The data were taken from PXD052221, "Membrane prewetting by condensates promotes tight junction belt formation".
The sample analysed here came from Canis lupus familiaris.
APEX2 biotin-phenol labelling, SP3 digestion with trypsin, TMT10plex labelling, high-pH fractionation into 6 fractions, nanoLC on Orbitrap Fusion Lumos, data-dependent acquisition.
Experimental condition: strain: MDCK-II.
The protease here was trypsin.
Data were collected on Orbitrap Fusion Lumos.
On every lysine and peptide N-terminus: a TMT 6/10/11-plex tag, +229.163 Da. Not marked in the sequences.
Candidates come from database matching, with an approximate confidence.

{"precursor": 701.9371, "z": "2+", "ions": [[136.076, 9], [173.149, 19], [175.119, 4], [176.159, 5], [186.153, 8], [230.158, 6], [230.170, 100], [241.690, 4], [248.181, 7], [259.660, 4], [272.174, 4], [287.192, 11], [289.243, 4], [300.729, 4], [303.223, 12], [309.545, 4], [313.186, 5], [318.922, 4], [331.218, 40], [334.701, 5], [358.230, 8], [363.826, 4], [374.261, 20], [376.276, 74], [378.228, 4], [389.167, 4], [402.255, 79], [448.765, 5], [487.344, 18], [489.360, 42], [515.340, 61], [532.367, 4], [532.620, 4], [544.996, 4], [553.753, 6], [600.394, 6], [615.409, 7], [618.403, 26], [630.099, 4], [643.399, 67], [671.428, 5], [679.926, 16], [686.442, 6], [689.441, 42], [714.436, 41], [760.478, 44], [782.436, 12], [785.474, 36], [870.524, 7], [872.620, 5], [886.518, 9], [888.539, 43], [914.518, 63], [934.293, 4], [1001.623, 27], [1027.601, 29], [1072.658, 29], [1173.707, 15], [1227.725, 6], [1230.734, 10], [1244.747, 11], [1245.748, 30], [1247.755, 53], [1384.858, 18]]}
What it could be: {"TAIQAAEIK": "99%"}
Modified residues: only the fixed ones
Elemental formula: C57[13C]8H113N13[15N]2O18
Calculated mass: 1401.8597 Da
Error: -0.0 ppm
Intensity explained: 73%
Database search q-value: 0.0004
Peak annotations:
m/z 376.276: y1
m/z 489.360: y2
m/z 618.403: y3
m/z 689.441: y4
m/z 760.478: y5
m/z 888.539: y6
m/z 1001.623: y7
m/z 1072.658: y8
m/z 331.218: b1
m/z 402.255: b2
m/z 515.340: b3
m/z 643.399: b4
m/z 714.436: b5
m/z 785.474: b6
m/z 914.518: b7
m/z 1027.601: b8
m/z 600.394: y3-H2O
m/z 671.428: y4-H2O
m/z 870.524: y6-H2O
m/z 303.223: a1
m/z 374.261: a2
m/z 487.344: a3
m/z 686.442: a5
m/z 886.518: a7
m/z 313.186: AIQ internal
m/z 230.170: cleaved tag